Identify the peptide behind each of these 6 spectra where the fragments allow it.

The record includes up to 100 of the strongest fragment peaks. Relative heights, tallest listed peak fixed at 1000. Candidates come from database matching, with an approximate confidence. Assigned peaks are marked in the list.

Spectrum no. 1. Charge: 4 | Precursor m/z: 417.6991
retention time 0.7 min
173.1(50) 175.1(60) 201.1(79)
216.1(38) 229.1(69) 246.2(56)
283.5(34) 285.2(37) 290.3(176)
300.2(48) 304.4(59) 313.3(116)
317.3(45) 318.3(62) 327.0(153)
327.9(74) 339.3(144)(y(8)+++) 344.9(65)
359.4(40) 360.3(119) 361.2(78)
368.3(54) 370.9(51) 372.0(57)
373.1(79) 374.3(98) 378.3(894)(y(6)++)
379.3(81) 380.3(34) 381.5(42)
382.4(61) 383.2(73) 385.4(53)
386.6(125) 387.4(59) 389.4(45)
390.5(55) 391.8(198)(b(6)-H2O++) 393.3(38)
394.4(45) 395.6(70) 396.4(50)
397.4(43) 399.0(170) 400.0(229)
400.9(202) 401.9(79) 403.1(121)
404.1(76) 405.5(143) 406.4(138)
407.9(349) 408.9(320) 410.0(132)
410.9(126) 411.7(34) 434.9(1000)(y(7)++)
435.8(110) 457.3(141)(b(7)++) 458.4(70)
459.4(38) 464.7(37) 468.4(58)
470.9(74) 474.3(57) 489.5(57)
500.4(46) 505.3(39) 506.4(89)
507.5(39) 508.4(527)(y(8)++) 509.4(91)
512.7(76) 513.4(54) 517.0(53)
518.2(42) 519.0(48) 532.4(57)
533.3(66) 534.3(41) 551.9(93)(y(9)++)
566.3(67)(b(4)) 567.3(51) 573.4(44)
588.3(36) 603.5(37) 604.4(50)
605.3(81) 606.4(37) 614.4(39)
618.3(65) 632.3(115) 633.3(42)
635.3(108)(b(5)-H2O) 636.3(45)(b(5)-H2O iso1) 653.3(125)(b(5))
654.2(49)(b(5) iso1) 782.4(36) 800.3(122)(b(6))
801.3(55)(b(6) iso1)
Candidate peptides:
1) IYC[+57.0215]ESFLGEEHRK	95%
Monoisotopic mass: 1666.7773 Da
Intensity explained: 35%
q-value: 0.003

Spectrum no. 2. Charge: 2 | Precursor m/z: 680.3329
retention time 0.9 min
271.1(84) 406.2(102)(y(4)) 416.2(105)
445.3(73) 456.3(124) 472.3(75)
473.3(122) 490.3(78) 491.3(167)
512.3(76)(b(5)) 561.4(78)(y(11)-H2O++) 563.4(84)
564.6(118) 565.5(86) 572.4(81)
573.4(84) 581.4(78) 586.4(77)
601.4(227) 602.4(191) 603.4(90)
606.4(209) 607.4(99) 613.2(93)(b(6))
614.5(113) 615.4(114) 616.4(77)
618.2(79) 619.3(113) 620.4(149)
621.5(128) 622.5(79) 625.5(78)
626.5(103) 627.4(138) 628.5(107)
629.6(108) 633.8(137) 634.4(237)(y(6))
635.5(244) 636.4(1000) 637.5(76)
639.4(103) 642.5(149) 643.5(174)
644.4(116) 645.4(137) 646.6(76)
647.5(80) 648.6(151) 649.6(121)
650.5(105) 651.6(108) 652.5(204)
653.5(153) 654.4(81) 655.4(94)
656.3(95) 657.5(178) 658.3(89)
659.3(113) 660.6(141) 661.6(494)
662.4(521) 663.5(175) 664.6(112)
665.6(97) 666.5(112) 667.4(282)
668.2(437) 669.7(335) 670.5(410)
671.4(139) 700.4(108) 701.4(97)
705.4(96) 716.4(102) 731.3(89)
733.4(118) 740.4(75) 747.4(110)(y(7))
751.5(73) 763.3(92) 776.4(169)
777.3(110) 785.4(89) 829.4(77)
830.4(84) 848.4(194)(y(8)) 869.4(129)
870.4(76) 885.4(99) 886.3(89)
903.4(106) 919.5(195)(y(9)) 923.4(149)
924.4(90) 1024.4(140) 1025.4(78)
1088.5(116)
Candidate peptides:
1) GYGYATLDISSGR	40%

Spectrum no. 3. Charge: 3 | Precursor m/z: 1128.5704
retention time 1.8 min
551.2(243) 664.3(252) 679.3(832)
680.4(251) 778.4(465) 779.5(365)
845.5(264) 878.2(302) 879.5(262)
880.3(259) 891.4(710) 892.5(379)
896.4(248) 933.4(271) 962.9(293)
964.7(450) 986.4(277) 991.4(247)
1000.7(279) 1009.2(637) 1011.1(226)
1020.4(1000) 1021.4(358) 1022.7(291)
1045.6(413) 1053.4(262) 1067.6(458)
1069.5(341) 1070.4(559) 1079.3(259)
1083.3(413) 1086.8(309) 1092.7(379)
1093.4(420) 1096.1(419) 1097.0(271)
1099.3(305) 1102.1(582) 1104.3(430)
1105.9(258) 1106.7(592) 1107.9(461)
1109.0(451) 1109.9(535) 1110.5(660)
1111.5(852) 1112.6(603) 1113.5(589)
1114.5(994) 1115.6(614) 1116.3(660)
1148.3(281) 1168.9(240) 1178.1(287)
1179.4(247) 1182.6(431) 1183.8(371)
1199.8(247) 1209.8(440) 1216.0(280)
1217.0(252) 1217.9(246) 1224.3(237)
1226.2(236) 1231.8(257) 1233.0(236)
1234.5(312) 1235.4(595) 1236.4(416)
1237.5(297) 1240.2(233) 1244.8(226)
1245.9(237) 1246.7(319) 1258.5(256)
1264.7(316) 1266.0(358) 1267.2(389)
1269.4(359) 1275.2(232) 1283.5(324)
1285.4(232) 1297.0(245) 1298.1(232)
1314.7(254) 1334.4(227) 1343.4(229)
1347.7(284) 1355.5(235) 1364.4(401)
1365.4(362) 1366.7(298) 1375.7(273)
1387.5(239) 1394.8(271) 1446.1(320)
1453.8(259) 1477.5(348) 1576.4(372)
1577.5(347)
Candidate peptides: no confident match

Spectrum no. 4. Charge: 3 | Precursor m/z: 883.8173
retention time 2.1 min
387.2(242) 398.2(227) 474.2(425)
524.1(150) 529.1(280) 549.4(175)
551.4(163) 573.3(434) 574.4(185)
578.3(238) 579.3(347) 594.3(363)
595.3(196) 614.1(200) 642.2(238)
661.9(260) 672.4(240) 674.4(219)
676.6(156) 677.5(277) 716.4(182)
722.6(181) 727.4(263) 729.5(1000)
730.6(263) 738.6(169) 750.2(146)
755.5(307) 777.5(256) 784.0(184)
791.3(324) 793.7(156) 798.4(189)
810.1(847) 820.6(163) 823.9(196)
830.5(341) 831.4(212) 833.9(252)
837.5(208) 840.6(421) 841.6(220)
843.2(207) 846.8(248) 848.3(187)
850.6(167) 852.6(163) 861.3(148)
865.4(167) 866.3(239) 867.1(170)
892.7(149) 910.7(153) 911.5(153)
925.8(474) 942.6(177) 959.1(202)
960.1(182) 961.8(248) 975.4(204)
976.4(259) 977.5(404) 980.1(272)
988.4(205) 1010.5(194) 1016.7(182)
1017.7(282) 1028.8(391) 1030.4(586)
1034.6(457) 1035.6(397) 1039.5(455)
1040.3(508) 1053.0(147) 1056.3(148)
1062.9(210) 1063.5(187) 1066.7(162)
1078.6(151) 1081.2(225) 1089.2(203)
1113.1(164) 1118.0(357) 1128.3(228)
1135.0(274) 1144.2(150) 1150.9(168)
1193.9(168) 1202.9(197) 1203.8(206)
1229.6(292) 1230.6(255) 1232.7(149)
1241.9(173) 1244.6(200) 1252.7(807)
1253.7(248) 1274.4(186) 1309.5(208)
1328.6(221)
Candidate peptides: no peptide assigned

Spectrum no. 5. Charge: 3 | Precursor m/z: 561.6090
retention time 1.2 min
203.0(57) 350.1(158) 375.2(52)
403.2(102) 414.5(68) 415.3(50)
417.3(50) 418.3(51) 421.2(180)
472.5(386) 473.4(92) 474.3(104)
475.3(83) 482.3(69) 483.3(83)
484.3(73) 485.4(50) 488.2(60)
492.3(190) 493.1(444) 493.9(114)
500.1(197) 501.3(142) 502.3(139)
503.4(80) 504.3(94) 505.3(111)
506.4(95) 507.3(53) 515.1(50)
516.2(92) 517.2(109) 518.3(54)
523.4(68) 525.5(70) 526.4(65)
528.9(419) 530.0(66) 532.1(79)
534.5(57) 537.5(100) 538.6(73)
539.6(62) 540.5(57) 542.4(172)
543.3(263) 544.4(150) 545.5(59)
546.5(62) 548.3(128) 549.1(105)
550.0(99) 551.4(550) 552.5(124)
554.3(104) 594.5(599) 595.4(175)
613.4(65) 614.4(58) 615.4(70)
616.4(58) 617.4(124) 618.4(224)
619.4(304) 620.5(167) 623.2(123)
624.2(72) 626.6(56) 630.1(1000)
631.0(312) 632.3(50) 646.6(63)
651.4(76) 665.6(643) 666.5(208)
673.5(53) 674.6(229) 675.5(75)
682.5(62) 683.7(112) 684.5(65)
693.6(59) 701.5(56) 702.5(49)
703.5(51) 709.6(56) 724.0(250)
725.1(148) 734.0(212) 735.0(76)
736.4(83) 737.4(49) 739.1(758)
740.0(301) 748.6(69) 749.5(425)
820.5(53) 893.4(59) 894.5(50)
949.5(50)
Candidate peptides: no peptide assigned

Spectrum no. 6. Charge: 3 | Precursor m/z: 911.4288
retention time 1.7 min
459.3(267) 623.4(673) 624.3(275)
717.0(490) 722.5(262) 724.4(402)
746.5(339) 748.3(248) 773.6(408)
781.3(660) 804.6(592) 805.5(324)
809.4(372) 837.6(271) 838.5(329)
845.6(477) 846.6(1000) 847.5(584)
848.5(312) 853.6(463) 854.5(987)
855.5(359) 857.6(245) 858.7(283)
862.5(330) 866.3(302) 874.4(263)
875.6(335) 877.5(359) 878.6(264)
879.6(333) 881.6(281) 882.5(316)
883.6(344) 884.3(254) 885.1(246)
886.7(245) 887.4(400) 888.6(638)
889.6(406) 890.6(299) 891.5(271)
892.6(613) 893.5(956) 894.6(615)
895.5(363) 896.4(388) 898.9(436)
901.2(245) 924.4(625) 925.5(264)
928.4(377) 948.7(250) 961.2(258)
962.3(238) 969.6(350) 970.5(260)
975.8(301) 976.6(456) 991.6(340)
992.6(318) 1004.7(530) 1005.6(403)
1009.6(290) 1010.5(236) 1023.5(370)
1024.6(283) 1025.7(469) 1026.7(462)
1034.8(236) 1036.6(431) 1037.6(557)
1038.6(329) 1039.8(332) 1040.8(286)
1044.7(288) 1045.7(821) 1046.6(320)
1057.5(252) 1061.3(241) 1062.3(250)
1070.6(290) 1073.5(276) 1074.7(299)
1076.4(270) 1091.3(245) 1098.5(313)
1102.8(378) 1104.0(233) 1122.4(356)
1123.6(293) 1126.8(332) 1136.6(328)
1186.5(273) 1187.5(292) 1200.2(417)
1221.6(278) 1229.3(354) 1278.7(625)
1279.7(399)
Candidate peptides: no confident match

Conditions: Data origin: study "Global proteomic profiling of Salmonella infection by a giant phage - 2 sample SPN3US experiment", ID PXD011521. The study profiles the proteome of Salmonella enterica serovar Typhimurium cells infected with the giant phage SPN3US. It compares them with an uninfected culture at 20 minutes post infection. Each sample's gel lane was cut into six slices that were analysed separately. The digestion used trypsin. The spectra were recorded on LTQ Orbitrap Velos. Expect fragment mass errors of up to 0.5 m/z.